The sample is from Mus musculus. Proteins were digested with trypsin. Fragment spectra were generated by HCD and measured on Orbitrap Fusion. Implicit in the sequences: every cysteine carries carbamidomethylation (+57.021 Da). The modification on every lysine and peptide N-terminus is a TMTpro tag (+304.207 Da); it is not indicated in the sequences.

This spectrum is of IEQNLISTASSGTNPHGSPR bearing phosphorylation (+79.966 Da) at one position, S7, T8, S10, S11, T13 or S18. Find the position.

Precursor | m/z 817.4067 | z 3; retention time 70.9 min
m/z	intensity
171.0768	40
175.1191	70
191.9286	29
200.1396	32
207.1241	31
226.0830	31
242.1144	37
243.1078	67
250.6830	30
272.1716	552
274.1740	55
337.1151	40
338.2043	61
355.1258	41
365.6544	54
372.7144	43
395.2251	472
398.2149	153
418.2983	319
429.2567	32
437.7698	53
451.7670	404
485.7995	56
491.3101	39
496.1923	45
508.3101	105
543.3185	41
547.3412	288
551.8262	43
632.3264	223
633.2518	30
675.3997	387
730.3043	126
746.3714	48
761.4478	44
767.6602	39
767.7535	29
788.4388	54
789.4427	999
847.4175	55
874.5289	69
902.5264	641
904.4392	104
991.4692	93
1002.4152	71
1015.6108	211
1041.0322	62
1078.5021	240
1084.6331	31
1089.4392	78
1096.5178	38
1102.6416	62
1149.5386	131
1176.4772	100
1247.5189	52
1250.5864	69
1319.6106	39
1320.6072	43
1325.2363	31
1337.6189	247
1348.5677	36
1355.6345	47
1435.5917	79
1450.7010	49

Localized to S18: IEQNLISTASSGTNPHGS(ph)PR. The evidence from y6^2 at 365.6544, y4 at 496.1923 and y6 at 730.3043 fits S18 and not T13. What is seen for y6^2 at 365.6544, y6 at 730.3043 and y9 at 1002.4152 fits S18 and does not fit S11. The ion evidence from y6 at 730.3043, y9 at 1002.4152 and y10 at 1089.4392 matches a modified S18 and not a modification on S10.

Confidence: almost certain, 99%
Marked peaks:
175.1191  y1
243.1078  internal QN
272.1716  y2
365.6544  y6^2
398.2149  y4-98
418.2983  b1
496.1923  y4
547.3412  b2
632.3264  y6-98
633.2518  y5
675.3997  b3
730.3043  y6
746.3714  y7-98
761.4478  a4
789.4427  b4
847.4175  y8-98
874.5289  a5
902.5264  b5
904.4392  y9-98
991.4692  y10-98
1002.4152  y9
1015.6108  b6
1041.0322  b18-98^2
1078.5021  y11-98
1084.6331  b7-18
1089.4392  y10
1102.6416  b7
1149.5386  y12-98
1176.4772  y11
1247.5189  y12
1250.5864  y13-98
1337.6189  y14-98
1348.5677  y13
1435.5917  y14
1450.7010  y15-98